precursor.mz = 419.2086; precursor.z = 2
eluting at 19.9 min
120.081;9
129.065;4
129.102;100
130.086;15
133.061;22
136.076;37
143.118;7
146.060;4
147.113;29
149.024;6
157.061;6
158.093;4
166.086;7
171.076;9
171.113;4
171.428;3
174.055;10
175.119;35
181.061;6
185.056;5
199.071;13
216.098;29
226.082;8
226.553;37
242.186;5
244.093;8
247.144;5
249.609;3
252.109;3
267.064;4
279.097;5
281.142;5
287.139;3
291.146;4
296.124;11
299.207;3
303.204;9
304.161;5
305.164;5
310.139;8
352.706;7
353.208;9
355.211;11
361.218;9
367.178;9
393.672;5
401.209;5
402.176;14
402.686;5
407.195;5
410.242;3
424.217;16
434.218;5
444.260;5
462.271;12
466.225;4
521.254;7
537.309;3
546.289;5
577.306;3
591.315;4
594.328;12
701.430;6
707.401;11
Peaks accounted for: 133.061 = y1 +N, 296.124 = y2 +Y, 424.217 = y3 +K, 537.309 = y4 +L, 594.328 = y5 +G, 244.093 = b2 +NE, 279.097 = y2-NH3, 407.195 = y3-NH3, 577.306 = y5-NH3, 226.082 = b2-H2O, 216.098 = a2, 299.207 = internal GLK, 462.271 = internal GLKY, 136.076 = imm(Y)
Top hit: NEGLKYN 98%
Elemental formula: C36H56N10O13; Calculated monoisotopic mass: 836.4028 Da; Mass error: -0.2 ppm; Matched intensity: 26%; Backbone bonds with an ion: 5 of 6; Source protein: Large ribosomal subunit protein bL20 (rplT, H9UA49); Protein positions: 70-76; Neutral mass: 836.403 Da; Cleavage: one end was not made by the enzyme

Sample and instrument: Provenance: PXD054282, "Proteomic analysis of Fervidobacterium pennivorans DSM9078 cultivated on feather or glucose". The sample under study is from Fervidobacterium pennivorans DSM 9078. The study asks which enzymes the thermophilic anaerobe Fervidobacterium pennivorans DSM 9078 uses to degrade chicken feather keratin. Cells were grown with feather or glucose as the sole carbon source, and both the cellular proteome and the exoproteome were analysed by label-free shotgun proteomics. Sample conditions: strain: DSM 9078; genome: CP003260. Protease: trypsin. MS/MS acquired on Orbitrap Exploris 480.